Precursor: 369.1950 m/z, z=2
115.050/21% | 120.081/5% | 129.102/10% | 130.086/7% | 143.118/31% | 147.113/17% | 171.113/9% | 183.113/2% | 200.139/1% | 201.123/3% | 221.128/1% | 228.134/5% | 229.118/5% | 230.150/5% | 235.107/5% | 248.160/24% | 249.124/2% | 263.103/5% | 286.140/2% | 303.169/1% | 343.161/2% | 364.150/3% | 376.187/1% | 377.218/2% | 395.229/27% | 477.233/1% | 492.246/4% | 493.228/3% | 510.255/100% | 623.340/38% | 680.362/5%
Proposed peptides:
  GGLDFTK [highly likely, 95%]
Chemical formula: C33H52N8O11 | Precursor mass error: -0.1 ppm | Measured neutral mass: 736.375 Da
Peak labels:
115.05  b2
120.08  imm(F)
129.10  y1-18
130.09  y1-17
143.12  internal GL-28
147.11  y1
171.11  internal GL
200.14  a3
201.12  internal LD-28
221.13  internal FT-28
228.13  b3
229.12  internal LD
230.15  y2-18
235.11  internal DF-28
248.16  y2
249.12  internal FT
263.10  internal DF
286.14  internal GLD
303.17  y5-18(2+)
343.16  b4
364.15  internal DFT
376.19  internal LDF
377.22  y3-18
395.23  y3
477.23  internal LDFT
492.25  y4-18
493.23  y4-17
510.26  y4
623.34  y5
680.36  y6

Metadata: Taxonomy: Nicotiana benthamiana. The sample: material: leaf nuclear fractions and isolated Cajal bodies; extract: fluorescence-activated sorted nuclei and particles, crosslink reversed; method: label-free, Orbitrap Exploris 480, top20 HCD; pooled peak list. Enzyme: trypsin. Fragments with a clear isotope pattern were recalculated as singly charged ions.